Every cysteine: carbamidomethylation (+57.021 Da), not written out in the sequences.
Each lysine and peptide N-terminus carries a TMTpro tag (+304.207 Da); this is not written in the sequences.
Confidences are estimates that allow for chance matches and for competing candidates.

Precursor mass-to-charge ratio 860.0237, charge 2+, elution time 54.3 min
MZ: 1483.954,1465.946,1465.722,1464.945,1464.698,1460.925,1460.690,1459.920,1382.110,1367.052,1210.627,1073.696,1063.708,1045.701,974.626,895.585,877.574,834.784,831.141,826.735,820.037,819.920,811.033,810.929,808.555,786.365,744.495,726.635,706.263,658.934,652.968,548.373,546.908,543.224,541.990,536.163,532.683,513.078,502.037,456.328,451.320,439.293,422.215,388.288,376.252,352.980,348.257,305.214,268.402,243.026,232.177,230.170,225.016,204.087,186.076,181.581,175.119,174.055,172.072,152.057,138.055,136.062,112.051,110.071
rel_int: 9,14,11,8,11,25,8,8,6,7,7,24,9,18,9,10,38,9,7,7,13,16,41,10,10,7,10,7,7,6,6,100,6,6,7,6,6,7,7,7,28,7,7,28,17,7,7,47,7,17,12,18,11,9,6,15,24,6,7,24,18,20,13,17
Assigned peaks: y1 +K at 451.320 | y2 +P at 548.373 | y4 +PV at 744.495 | b1 +A at 376.252 | b2 +K at 808.555 | b3-H3PO4 at 877.574 | b4-H3PO4 at 974.626 | b5-H3PO4 at 1073.696 | a1 at 348.257 | p-H3PO4^2+ at 811.033 | cleaved tag at 305.214
Likeliest peptide: AKS(ph)PVPK (prob. 0.99)
Modifications: phosphorylation on S3
Precursor error: +0.9 ppm
Explained intensity: 37%
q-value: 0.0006
From protein: Neurofilament medium polypeptide (NEFM, P07197)
Protein's organism: Homo sapiens
Residues whose order the peaks leave open: P4-V5

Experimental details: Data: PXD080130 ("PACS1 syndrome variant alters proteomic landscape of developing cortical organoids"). The sample was prepared from Homo sapiens. Sample details: material: cortical organoids. The enzyme used for digestion was trypsin. How were the spectra acquired? On Orbitrap Fusion Lumos, using HCD.